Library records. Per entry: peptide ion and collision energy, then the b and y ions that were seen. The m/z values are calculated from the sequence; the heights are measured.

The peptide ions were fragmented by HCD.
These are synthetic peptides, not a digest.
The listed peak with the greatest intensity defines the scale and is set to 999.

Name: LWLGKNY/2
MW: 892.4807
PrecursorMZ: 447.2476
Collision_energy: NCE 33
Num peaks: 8
182.08 130 y(1)
296.12 380 y(2)
300.17 999 b(2)
413.25 739 b(3)
424.22 360 y(3)
481.24 659 y(4)
594.32 909 y(5)
780.40 230 y(6)

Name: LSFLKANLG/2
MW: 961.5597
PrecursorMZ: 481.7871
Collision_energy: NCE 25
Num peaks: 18
189.12 110 y(2)
201.12 539 b(2)
303.17 20 y(3)
348.19 100 b(3)
374.20 10 y(4)
381.73 150 y(7)++
387.73 70 b(7)++
425.25 40 y(8)++
444.27 50 b(8)++
461.28 60 b(4)
502.30 280 y(5)
589.37 10 b(5)
615.38 579 y(6)
660.41 40 b(6)
762.45 999 y(7)
774.45 529 b(7)
849.48 749 y(8)
887.53 20 b(8)

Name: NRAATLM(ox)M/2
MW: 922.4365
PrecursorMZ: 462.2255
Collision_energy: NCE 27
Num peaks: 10
150.06 250 y(1)
271.15 30 b(2)
297.09 300 y(2)
314.18 80 b(6)++
387.70 60 b(7)++
410.18 20 y(3)
413.23 110 b(4)
514.27 230 b(5)
627.36 999 b(6)
774.39 360 b(7)

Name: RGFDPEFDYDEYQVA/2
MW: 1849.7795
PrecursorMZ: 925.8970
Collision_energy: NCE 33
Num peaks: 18
189.12 110 y(2)
317.18 30 y(3)
361.20 40 b(3)
476.23 999 b(4)
482.71 40 b(8)++
564.24 30 b(9)++
573.28 20 b(5)
621.76 60 b(10)++
686.28 70 b(11)++
702.32 240 b(6)
849.39 180 b(7)
881.37 30 b(14)++
964.42 450 b(8)
1127.48 190 b(9)
1242.51 350 b(10)
1371.55 669 b(11)
1534.61 160 b(12)
1662.67 80 b(13)

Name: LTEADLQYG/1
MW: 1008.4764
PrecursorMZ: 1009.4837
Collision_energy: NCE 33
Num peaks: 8
215.14 330 b(2)
239.10 80 y(2)
344.18 250 b(3)
367.16 150 y(3)
415.22 230 b(4)
530.25 999 b(5)
643.33 260 b(6)
771.39 190 b(7)

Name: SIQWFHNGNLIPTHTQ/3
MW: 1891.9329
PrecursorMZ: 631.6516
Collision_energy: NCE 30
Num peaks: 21
147.08 230 y(1)
201.12 160 b(2)
248.12 60 y(2)
292.15 150 y(5)++
329.18 90 b(3)
385.18 140 y(3)
486.23 70 y(4)
515.26 30 b(4)
542.75 60 b(9)++
583.28 999 y(5)
599.29 60 b(10)++
616.31 60 y(11)++
689.85 50 y(12)++
696.37 120 y(6)
782.89 70 y(13)++
799.39 20 b(6)
809.45 30 y(7)
846.92 60 y(14)++
970.45 30 b(8)
1084.50 120 b(9)
1197.58 150 b(10)

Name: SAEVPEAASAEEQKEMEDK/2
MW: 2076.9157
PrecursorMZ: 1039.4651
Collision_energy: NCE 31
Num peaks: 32
147.11 30 y(1)
159.08 340 b(2)
262.14 90 y(2)
288.12 999 b(3)
387.19 150 b(4)
391.18 40 y(3)
484.24 10 b(5)
522.22 60 y(4)
613.28 20 b(6)
651.27 60 y(5)
662.29 20 y(11)++
684.32 30 b(7)
697.81 20 y(12)++
733.33 70 y(13)++
755.36 30 b(8)
779.36 60 y(6)
797.85 30 y(14)++
846.38 859 y(15)++
895.91 90 y(16)++
907.42 60 y(7)
960.43 30 y(17)++
1036.46 70 y(8)
1042.47 10 b(11)
1165.50 90 y(9)
1171.51 20 b(12)
1236.54 100 y(10)
1323.57 190 y(11)
1394.61 150 y(12)
1465.65 110 y(13)
1556.71 10 b(15)
1594.69 40 y(14)
1691.74 589 y(15)

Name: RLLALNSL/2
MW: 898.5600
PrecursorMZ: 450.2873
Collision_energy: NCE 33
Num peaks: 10
132.10 360 y(1)
219.13 490 y(2)
270.19 30 b(2)
333.18 30 y(3)
383.28 210 b(3)
384.74 50 b(7)++
454.31 949 b(4)
567.40 999 b(5)
681.44 989 b(6)
768.47 250 b(7)

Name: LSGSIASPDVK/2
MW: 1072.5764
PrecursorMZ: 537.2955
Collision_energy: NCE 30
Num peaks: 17
147.11 140 y(1)
201.12 629 b(2)
246.18 340 y(2)
258.14 50 b(3)
345.18 250 b(4)
361.21 30 y(3)
365.21 40 y(7)++
408.73 20 y(8)++
458.26 500 y(4)
480.75 20 y(10)++
529.30 20 b(6)
545.29 430 y(5)
616.33 999 y(6)
729.41 320 y(7)
816.45 220 y(8)
873.47 789 y(9)
960.50 559 y(10)

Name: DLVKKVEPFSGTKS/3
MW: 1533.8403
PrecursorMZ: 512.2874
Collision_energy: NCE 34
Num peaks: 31
106.05 170 y(1)
229.12 999 b(2)
234.14 270 y(2)
240.13 20 y(5)++
292.69 10 b(5)++
328.19 180 b(3)
335.19 70 y(3)
342.23 30 b(6)++
362.19 609 y(7)++
392.21 260 y(4)
406.75 110 b(7)++
455.27 90 b(8)++
456.28 40 b(4)
479.25 809 y(5)
528.81 110 b(9)++
540.29 130 y(10)++
572.32 40 b(10)++
584.38 370 b(5)
600.83 60 b(11)++
604.34 250 y(11)++
626.31 350 y(6)
651.36 70 b(12)++
653.87 290 y(12)++
683.45 140 b(6)
715.41 40 b(13)++
723.37 619 y(7)
812.49 330 b(7)
852.41 80 y(8)
951.48 110 y(9)
1056.61 40 b(9)
1079.57 80 y(10)